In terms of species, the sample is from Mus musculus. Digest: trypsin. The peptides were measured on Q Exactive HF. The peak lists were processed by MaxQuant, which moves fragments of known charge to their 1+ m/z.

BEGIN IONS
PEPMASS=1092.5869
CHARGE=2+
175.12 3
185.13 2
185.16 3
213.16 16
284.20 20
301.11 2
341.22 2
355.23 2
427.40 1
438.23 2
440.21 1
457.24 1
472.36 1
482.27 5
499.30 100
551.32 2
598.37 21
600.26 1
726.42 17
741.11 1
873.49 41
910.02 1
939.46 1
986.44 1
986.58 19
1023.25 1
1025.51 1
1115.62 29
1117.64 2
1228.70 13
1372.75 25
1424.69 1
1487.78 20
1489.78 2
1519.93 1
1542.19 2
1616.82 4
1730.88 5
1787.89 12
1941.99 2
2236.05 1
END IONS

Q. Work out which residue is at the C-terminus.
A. R, arginine.

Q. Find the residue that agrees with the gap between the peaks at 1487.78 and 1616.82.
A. Gap 129.04: glutamate (E), residue mass 129.04.

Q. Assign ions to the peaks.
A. [(175.12, "y1"), (185.13, "int(LA)"), (185.16, "a2"), (213.16, "b2"), (284.20, "b3"), (301.11, "int(GNE)"), (355.23, "int(LALG)"), (482.27, "y4-NH3"), (499.30, "y4"), (551.32, "b6-NH3"), (598.37, "y5"), (726.42, "y6"), (873.49, "y7"), (986.58, "y8"), (1115.62, "y9"), (1228.70, "y10"), (1372.75, "y12"), (1487.78, "y13"), (1616.82, "y14"), (1730.88, "y15"), (1787.89, "y16")]

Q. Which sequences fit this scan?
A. VLALGNEDGSIEIFQVPNLR
Conf.: very strong
Could also be: none

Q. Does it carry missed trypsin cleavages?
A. No missed sites.

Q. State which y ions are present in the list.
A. y1, y4, y5, y6, y7, y8, y9, y10, y12, y13, y14, y15 and y16.

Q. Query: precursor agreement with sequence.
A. Expected m/z 1092.5866; deviation +0.3 ppm.

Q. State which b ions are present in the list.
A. b2 and b3.